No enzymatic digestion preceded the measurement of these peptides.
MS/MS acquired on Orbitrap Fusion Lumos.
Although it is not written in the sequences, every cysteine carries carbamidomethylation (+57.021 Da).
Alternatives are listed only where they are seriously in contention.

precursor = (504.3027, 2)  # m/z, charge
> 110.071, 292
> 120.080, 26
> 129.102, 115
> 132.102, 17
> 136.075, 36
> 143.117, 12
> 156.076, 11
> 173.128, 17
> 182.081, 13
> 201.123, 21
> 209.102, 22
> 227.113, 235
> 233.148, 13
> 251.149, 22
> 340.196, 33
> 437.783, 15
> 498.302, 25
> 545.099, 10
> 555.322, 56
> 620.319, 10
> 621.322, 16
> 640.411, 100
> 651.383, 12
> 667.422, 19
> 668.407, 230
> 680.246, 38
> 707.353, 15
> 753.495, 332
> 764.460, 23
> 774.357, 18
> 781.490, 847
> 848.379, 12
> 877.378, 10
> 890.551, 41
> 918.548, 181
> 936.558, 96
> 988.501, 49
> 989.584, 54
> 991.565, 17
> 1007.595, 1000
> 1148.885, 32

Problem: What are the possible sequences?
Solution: RLVEGILHA
Confidence: 99%
Alternatives: n/a

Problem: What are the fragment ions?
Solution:
227.11	y2+
340.20	y3+
498.30	b4+
555.32	b5+
668.41	b6+
781.49	b7+
918.55	b8+
209.10	y2-H2O+
651.38	b6-NH3+
764.46	b7-NH3+
640.41	a6+
753.50	a7+
890.55	a8+
1007.60	prec+
251.15	int. LH
110.07	Imm-H

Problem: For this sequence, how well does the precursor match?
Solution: Referenced to the computed m/z of 504.3035, the error is -1.5 ppm.

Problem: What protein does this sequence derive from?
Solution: TAR DNA-binding protein 43 (TARDBP, Q13148, Homo sapiens), residues 55 to 63.

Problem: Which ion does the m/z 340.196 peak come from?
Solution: m/z 340.196 is y3+: the last 3 residues (LHA), charge 1+.

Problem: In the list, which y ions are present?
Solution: y2 and y3.